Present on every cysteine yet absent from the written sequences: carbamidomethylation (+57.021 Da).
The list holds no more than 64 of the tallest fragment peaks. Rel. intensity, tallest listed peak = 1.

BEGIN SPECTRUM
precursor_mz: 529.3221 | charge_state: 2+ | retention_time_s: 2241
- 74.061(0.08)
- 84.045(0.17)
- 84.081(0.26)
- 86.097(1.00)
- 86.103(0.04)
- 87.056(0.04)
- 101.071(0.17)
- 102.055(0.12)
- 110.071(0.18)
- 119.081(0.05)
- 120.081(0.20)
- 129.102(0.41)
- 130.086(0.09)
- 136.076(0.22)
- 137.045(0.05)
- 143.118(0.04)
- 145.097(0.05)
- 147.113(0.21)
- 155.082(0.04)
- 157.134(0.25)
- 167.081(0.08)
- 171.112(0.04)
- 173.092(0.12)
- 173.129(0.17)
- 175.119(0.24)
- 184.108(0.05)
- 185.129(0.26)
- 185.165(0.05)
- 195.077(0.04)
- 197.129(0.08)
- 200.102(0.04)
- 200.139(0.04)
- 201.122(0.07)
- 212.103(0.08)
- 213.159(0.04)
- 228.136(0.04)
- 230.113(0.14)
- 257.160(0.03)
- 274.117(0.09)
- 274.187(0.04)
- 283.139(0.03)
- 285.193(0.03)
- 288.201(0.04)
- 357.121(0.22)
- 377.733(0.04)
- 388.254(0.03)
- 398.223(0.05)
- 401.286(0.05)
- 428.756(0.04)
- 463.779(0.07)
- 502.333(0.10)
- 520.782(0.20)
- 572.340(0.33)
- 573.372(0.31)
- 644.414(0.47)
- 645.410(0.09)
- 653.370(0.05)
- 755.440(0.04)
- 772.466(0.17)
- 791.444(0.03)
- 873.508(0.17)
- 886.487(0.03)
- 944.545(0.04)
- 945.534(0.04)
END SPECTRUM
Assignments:
mz,ion
175.12,y1 +R
288.20,y2 +L
401.29,y3 +L
502.33,y4 +T
573.37,y5 +A
644.41,y6 +A
772.47,y7 +Q
873.51,y8 +T
944.55,y9 +A
185.13,b2 +LA
755.44,y7-NH3
377.73,y7-H2O++
428.76,y8-NH3++
463.78,y9-H2O++
157.13,a2
145.10,int(AT-CO)
155.08,int(AT-H2O)
173.09,int(AT)
200.10,int(QA)
212.10,int(TQ-H2O)
230.11,int(TQ)
74.06,T immonium
84.05,Q-NH3 immonium
86.10,L/I immonium
101.07,Q immonium
What it could be:
1) LATQAATLLR, 99%
Formula: C46H84N14O14; Calculated monoisotopic mass: 1056.6291 Da; Observed mass: 1056.630 Da; Residues the ladder does not order: none

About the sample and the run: Sample from Frankia alni. Sample conditions: strain: ACN14a. Protein digestion was performed with trypsin. Analysis was carried out on Q Exactive HF.